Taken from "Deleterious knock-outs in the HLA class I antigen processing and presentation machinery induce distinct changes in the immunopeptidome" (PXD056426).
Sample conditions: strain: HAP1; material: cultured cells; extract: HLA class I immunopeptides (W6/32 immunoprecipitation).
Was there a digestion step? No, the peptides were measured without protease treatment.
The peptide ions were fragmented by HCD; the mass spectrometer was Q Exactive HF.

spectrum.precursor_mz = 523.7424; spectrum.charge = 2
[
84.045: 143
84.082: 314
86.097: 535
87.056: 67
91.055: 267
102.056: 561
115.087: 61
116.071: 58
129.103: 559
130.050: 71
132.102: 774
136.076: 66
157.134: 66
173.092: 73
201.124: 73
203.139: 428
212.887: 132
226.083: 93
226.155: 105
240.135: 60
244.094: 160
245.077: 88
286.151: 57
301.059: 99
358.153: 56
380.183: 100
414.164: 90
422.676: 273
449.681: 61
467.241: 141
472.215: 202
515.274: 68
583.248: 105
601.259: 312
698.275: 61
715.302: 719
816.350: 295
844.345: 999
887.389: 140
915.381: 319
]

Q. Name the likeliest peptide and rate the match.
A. REGEENEAL
P(correct): 0.99

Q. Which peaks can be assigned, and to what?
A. b7 844.35, y1 132.10, b6 715.30, imm. E 102.06, imm. L/I 86.10, y2 203.14, b8 915.38, b5 601.26, a7 816.35, b7^2 422.68, b4 472.22, int. EN 244.09, imm. E-H2O 84.05, a8 887.39, b5-H2O 583.25, int. EN-H2O 226.08, b7-NH3^2 414.16, imm. N 87.06, b6-NH3 698.28, b8-NH3^2 449.68, b2 286.15, b6^2 358.15

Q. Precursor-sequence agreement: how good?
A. The mass error is +2.5 ppm, as the calculated m/z is 523.7411.

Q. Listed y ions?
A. y1 and y2.